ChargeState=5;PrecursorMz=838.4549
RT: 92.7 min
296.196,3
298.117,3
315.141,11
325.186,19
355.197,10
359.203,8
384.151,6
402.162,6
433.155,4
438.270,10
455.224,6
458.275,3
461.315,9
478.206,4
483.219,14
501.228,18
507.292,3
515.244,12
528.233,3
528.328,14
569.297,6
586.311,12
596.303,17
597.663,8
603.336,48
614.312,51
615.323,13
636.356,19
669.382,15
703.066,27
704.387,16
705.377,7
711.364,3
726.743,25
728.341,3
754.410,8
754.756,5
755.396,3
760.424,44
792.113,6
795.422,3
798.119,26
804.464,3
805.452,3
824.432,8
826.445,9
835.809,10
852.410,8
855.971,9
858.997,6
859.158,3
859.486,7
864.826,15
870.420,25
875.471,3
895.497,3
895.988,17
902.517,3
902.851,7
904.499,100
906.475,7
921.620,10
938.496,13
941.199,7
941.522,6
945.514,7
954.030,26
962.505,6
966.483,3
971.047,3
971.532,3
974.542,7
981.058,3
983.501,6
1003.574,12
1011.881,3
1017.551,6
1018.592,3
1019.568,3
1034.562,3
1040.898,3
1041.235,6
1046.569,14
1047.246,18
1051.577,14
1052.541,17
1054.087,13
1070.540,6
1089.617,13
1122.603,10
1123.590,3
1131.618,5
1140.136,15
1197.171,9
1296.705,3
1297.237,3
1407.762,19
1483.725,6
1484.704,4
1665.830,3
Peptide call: VGSAADIPINISETDLSLLTATVVPPSGREEPC(cam)LLKRLR
P(correct): 0.99
PTMs: carbamidomethylation on C33
Calculated monoisotopic mass: 4187.2624 Da
Precursor error: -5.8 ppm
Explained intensity: 63%
Species: Homo sapiens
Peak identities: internal VVP at 296.20; internal PIN at 325.19; internal SETD at 433.16; internal IPIN at 438.27; b6-H2O at 483.22; b6 at 501.23; y8(2+) at 528.33; b7-H2O at 596.30; y15(3+) at 603.34; b7 at 614.31; y16(3+) at 636.36; y17(3+) at 669.38; y18(3+) at 703.07; b8 at 711.36; y19(3+) at 726.74; y20(3+) at 760.42; y21(3+) at 798.12; y22(3+) at 835.81; y14(2+) at 855.97; y23(3+) at 864.83; y15-H2O(2+) at 895.50; y15-NH3(2+) at 895.99; y24(3+) at 902.52; y24(3+) M+1 at 902.85; y15(2+) at 904.50; b10 at 938.50; y16-NH3(2+) at 945.51; y16(2+) at 954.03; y26(3+) at 974.54; y17(2+) at 1003.57; y27(3+) at 1017.55; b11-NH3 at 1034.56; y28(3+) at 1046.57; b11 at 1051.58; y18(2+) at 1054.09; y19(2+) at 1089.62; y20-NH3(2+) at 1131.62; y20(2+) at 1140.14; y10-NH3 at 1296.71; b15 at 1483.73; b17-H2O at 1665.83

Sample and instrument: The sample analysed here came from Homo sapiens. Recorded for this sample: clinical group: rheumatoid arthritis; material: CD14+ monocytes; method: LC-MS/MS Q Exactive. The protease here was trypsin. Precursor fragmentation: HCD.